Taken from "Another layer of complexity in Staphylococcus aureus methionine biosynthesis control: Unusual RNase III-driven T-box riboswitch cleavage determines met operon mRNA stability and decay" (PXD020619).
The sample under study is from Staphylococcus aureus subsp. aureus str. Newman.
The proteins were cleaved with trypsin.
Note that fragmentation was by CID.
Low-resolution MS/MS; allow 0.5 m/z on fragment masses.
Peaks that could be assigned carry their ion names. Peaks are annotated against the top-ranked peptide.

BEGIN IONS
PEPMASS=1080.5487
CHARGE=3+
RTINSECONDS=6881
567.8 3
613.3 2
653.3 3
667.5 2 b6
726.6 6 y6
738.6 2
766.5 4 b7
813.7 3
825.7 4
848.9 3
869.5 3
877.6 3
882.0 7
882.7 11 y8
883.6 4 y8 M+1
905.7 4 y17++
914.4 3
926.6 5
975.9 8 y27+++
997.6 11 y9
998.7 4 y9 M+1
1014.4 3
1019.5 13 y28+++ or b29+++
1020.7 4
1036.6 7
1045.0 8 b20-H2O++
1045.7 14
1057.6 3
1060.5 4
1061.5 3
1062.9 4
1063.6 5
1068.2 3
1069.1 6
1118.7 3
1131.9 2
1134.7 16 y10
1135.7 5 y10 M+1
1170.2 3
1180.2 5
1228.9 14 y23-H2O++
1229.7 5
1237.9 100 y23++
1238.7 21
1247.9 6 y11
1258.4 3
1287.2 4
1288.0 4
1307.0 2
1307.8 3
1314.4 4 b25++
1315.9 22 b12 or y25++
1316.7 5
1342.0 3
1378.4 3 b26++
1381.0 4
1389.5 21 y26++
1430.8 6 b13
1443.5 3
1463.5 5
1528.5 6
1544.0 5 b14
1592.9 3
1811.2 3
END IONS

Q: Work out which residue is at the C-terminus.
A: The residue is arginine (R).

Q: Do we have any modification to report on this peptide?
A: Yes. Reportable: a heavy SILAC label on K11 and a heavy SILAC label on R30.

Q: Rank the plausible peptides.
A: AIMFFGVPNSK[+8.0142]DDIGTGAYIHDGVIQQATR[+10.0083], 99%

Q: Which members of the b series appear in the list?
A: b6, b7, b13, b14, b25 and b26.

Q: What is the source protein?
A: Delta-aminolevulinic acid dehydratase (hemB, P0C1R9), residues 73 to 102 (other genes whose proteins hold it: 4).

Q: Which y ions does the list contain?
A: y6, y8, y9, y10, y11, y17, y23, y26 and y27.

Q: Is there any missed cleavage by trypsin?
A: No, none.